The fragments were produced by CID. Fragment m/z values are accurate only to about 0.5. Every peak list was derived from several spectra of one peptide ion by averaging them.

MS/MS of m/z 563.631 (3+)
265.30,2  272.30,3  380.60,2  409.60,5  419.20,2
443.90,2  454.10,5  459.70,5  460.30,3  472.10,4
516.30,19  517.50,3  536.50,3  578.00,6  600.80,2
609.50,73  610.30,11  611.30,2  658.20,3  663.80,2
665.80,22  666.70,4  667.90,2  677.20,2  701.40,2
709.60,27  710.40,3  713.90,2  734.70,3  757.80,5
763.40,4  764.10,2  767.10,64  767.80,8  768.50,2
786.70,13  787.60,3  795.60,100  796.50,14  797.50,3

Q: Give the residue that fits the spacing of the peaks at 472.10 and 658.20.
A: Gap of 186.10 observed, consistent with residue mass 186.08 for tryptophan (W).

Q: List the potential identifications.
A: VGDSLWLTGVNKPM[Oxidation]R, probability 0.99

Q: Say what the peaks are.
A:
- 272.30: b3
- 419.20: y3
- 459.70: y8(2+)
- 472.10: b5
- 516.30: y9(2+)
- 609.50: y10(2+)
- 658.20: b6
- 665.80: y11(2+)
- 709.60: y12(2+)
- 767.10: y13(2+)
- 786.70: y14-H2O(2+)
- 795.60: y14(2+)

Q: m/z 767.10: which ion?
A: The annotation at m/z 767.10 is y13(2+), which stands for the last 13 residues (DSLWLTGVNKPMR), charge 2+.

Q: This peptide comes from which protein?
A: Selenocysteine-specific elongation factor (selB, P14081), residues 203 to 217.

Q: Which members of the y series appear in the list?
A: y3, y8, y9, y10, y11, y12, y13 and y14.